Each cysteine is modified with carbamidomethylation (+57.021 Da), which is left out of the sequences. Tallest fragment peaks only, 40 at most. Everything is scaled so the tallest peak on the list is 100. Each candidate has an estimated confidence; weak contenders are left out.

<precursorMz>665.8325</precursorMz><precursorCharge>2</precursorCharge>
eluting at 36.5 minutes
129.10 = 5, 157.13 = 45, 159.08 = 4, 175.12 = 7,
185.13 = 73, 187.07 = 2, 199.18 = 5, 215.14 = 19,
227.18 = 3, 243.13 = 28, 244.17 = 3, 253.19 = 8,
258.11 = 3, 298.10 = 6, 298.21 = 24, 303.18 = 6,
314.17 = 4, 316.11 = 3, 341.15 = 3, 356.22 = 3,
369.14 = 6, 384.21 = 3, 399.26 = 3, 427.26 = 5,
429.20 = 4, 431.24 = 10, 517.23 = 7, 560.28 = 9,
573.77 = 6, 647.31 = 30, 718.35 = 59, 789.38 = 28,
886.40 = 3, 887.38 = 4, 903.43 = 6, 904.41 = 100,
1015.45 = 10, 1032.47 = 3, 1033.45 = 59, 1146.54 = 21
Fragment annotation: 175.12 y1 +R, 303.18 y3 +GA, 431.24 y4 +Q, 560.28 y5 +E, 647.31 y6 +S, 718.35 y7 +A, 789.38 y8 +A, 904.41 y9 +N(+0.98), 1033.45 y10 +E, 517.23 y10++, 1146.54 y11 +L, 573.77 y11++, 185.13 b2 +AL, 298.21 b3 +L, 427.26 b4 +E, 886.40 y9-H2O, 887.38 y9-NH3, 1015.45 y10-H2O, 157.13 a2, 399.26 a4, 159.08 internal AS, 187.07 internal N(+0.98)A, 199.18 internal LL-CO, 215.14 internal LE-CO, 227.18 internal LL, 243.13 internal LE, 258.11 internal EQ, 298.10 internal EN(+0.98)A-H2O, 316.11 internal EN(+0.98)A, 356.22 internal LLE, 429.20 internal LEN(+0.98)A
Call: ALLEN(+0.98)AASEQGAR 0.99
PTMs: deamidation on N5
Formula: C54H91N17O22
Error: -1.5 ppm
Explained intensity: 94%
Cleavages seen: 10 of 12
Neutral mass: 1329.650 Da
Stretches of unproven order: A1-L2, G11-A12

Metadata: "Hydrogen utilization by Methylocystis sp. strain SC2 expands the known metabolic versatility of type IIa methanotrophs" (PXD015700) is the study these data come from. In terms of species, the sample is from Methylocystis hydrogenophila. Sample conditions: strain: SC2; material: cells. The peptides come from proteins digested with trypsin. Instrument of acquisition: Q Exactive.